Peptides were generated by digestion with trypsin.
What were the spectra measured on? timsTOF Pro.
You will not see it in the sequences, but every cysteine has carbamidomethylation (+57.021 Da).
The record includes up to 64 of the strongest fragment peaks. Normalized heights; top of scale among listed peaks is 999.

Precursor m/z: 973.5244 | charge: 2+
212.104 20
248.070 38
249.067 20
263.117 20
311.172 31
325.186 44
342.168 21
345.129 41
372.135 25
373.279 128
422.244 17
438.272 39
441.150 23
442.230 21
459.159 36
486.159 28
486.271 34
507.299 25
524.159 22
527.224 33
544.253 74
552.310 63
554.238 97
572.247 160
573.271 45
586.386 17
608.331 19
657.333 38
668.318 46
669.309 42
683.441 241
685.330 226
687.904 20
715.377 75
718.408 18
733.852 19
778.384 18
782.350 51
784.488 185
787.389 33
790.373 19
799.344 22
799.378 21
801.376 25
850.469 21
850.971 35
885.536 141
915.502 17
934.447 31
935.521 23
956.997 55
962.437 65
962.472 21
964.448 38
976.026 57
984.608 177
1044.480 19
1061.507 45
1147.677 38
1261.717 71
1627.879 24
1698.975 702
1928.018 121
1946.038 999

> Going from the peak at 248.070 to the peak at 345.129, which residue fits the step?
The peaks are 97.059 apart, matching proline (P) with residue mass 97.053.

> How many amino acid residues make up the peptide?
17 residues.

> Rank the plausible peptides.
SCPNLLNYVTTPNVLIK, very high

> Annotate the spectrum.
373.279 -> y3; 586.386 -> y5; 683.441 -> y6; 784.488 -> y7; 885.536 -> y8; 984.608 -> y9; 1147.677 -> y10; 1261.717 -> y11; 687.904 -> y12^2; 1698.975 -> y15; 248.070 -> b2; 345.129 -> b3; 459.159 -> b4; 572.247 -> b5; 685.330 -> b6; 799.378 -> b7; 962.437 -> b8; 1061.507 -> b9; 441.150 -> b4-H2O; 554.238 -> b5-H2O; 668.318 -> b6-NH3; 782.350 -> b7-NH3; 1044.480 -> b9-NH3; 544.253 -> a5; 657.333 -> a6; 934.447 -> a8; 1946.038 -> parent; 212.104 -> internal PN; 311.172 -> internal PNV; 325.186 -> internal PNL; 372.135 -> internal CPN; 438.272 -> internal PNLL; 552.310 -> internal PNLLN; 715.377 -> internal PNLLNY

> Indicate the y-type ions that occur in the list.
y3, y5, y6, y7, y8, y9, y10, y11, y12 and y15.

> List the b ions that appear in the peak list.
b2, b3, b4, b5, b6, b7, b8 and b9.

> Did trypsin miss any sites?
No missed cleavages.

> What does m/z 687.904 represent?
What appears at m/z 687.904 is y12^2, namely the last 12 residues (LNYVTTPNVLIK), charge 2+.